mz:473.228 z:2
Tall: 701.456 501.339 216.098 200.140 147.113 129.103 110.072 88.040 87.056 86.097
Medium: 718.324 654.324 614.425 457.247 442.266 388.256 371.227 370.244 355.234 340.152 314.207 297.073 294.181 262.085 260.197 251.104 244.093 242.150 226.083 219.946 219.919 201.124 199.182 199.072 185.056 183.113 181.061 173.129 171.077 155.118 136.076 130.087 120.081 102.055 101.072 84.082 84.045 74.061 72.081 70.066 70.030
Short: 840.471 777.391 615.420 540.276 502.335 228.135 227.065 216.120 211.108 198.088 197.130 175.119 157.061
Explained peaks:
147.11	y1
294.18	y2
457.25	y3
718.32	y5
228.14	b2
129.10	y1-H2O
130.09	y1-NH3
654.32	y5-CH4SO
211.11	b2-NH3
87.06	a1
200.14	a2
84.08	imm K-NH3
86.10	imm L/I
120.08	imm F
136.08	imm Y
Call: NLNM(ox)YFK
Confidence: 95%
Other contenders: n/a
Modifications: oxidation on M4; Monoisotopic mass: 944.4426 Da; Explained intensity: 36%; Protein match: GEO07594p1 (mRpS17, Q9W199); Taxon: Drosophila melanogaster; Order not fixed by the main ion series: N1-L2, N3-M4

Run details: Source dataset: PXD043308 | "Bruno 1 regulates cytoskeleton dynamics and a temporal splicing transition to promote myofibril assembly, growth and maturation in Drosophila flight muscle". Sample origin: Drosophila melanogaster. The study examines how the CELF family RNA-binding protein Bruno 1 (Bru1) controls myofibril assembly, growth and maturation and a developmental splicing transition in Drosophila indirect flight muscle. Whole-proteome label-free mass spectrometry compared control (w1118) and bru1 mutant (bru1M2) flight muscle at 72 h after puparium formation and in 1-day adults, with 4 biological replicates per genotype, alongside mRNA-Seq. Sample conditions: material: flight muscle. Protease: trypsin. MS/MS on Q Exactive HF, fragmentation by HCD.